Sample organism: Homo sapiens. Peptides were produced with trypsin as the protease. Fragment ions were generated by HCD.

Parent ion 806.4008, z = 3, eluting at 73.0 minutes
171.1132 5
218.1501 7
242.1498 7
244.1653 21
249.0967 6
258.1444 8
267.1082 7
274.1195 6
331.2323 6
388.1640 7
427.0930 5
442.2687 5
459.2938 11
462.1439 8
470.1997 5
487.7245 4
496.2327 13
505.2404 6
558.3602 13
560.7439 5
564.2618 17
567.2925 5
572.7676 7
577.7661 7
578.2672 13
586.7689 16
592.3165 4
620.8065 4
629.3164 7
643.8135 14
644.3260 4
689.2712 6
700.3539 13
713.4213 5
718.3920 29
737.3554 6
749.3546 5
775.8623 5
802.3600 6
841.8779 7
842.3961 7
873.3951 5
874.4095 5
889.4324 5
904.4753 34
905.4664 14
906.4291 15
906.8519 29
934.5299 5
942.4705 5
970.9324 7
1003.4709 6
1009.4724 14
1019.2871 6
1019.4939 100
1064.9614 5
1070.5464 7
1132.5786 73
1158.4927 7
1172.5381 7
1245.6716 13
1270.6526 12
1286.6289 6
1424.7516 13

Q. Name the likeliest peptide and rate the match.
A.
1. EHKDNIGSQYLLN(deam)WC(cam)VQIAK: firm, 99%

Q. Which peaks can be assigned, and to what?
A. y8 at 1019.49, y9 at 1132.58, y7 at 904.48, y6 at 718.39, b10^2 at 586.77, b9 at 1009.47, b10-NH3^2 at 578.27, b9-H2O^2 at 496.23, y10 at 1245.67, y5 at 558.36, y4 at 459.29, internal N(deam)WC(cam) at 462.14, internal IGS at 258.14, internal QI at 242.15, b10-H2O^2 at 577.77, y2 at 218.15, b10 at 1172.54, internal C(cam)VQ at 388.16, b14-NH3^2 at 841.88, b2 at 267.11, y17-NH3^2 at 1003.47, b6 at 737.36, b2-H2O at 249.10, y3 at 331.23, b9^2 at 505.24, internal IG at 171.11, y4-NH3 at 442.27

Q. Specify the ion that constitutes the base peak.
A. The signal at m/z 1019.4939 corresponds to y8, namely the last 8 residues (NWCVQIAK), charge 1+.

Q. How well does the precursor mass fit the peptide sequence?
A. Theoretical m/z 806.4021; mass error -1.6 ppm.

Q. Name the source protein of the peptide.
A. Epidermal growth factor receptor (EGFR, P00533), residues 804 to 823.

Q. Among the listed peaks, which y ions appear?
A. y2, y3, y4, y5, y6, y7, y8, y9 and y10.